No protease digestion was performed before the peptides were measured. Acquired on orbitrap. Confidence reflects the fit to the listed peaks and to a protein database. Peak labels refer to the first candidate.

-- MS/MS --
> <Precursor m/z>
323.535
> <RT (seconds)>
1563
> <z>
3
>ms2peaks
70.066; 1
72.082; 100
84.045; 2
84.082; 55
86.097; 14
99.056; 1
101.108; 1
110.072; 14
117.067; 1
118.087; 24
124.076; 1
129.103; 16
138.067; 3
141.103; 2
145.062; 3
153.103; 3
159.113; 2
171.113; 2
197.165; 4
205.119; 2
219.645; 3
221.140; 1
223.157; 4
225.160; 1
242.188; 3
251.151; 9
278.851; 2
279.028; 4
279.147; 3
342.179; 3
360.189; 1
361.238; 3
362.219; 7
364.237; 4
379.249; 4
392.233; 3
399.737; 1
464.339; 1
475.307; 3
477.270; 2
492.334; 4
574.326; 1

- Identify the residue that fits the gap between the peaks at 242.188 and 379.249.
  Observed 137.061, residue mass 137.059, matched to histidine (H).

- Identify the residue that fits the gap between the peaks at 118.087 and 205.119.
  A difference of 87.032 is observed; it matches serine (S), residue mass 87.032.

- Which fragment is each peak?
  {"y_1": 118.087, "y_2": 205.119, "y_5": 477.270, "b_2": 242.188, "b_3": 379.249, "b_4": 492.334, "b_2-NH3": 225.160, "b_3-H2O": 361.238, "b_3-NH3": 362.219, "b_4-NH3": 475.307, "a_1": 101.108, "a_4": 464.339, "internal GS-CO": 117.067, "internal GS": 145.062, "internal LH-CO": 223.157, "internal LH": 251.151, "internal KGSS": 360.189, "internal LHI": 364.237, "Imm-V": 72.082, "Imm-K-NH3": 84.082, "Imm-L/I": 86.097, "Imm-H": 110.072}

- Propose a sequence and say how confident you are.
  KLHIKGSSV
Certainty: almost certain